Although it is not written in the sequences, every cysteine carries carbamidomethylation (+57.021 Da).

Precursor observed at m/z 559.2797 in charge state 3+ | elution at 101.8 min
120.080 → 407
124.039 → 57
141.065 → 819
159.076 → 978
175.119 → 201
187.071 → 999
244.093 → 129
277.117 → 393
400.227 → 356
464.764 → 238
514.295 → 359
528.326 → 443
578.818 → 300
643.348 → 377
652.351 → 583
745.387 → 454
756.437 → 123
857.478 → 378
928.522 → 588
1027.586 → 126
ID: GEGEFEVATIDKPQR
Confidence: low, 50%
Other candidates: GEGEFEVATLDKPQR - low, 50%
Mass alone cannot separate the I and L versions.
Fragment matches for the first candidate: b2 = 187.071; a2 = 159.076; y8 = 928.522; y11++ = 652.351; y13++ = 745.387; y4 = 528.326; imm F = 120.080; EF internal = 277.117; y7 = 857.478; y5 = 643.348; y9++ = 514.295; y3 = 400.227; y10++ = 578.818; y8++ = 464.764; y1 = 175.119; b3 = 244.093; y9 = 1027.586; y6 = 756.437

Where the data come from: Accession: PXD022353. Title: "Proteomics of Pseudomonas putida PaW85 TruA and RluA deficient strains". organism=Pseudomonas putida KT2440. Sample details: strain: PaW85 (KT2440 isogenic); material: whole cells; genotype: rluA deletion; medium: M9 glucose + casamino acids; time: mid-log phase. Digestion enzyme: trypsin. The measurements were made on LTQ Orbitrap XL.